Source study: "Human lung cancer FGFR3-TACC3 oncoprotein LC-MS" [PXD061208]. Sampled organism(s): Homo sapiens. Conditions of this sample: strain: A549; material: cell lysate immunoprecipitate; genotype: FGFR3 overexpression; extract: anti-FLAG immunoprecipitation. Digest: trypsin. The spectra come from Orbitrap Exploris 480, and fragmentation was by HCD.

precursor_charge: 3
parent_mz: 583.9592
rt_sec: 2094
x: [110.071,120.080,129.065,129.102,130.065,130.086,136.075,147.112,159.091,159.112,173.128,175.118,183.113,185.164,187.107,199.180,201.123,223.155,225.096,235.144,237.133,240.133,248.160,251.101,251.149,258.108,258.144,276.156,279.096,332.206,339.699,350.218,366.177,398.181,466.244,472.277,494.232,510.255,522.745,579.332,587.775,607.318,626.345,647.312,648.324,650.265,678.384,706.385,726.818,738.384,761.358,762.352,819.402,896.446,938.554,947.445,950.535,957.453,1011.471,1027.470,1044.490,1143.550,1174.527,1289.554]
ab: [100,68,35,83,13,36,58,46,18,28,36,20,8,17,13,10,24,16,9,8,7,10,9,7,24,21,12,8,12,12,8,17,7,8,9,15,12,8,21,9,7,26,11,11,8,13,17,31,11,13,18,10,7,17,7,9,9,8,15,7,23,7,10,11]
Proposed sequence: GAEVHLVPWNHDFTK, probability 99%
PTMs: none; Chemical formula: C81H116N22O22; Calculated monoisotopic mass: 1748.8635 Da; Precursor mass error: -4.4 ppm; Explained intensity: 56%; Protein's organism: Homo sapiens; Order not shown by the fragments: G1-A2, V4-H5, P8-W9, D12-F13
Marked peaks:
110.07: imm H
129.10: y1-H2O
120.08: imm F
147.11: y1
130.09: y1-NH3
129.07: b2
706.39: b7
607.32: b6
251.15: internal HL
1044.49: y8
258.11: b3
522.75: y8^2
159.09: imm W
761.36: y6
350.22: internal VHL
223.16: internal HL-CO
650.27: internal PWNHD
494.23: b5
647.31: y5
248.16: y2
510.26: y4
398.18: internal PWN
1143.55: y9
1027.47: y8-NH3
237.13: internal VH
366.18: internal EVH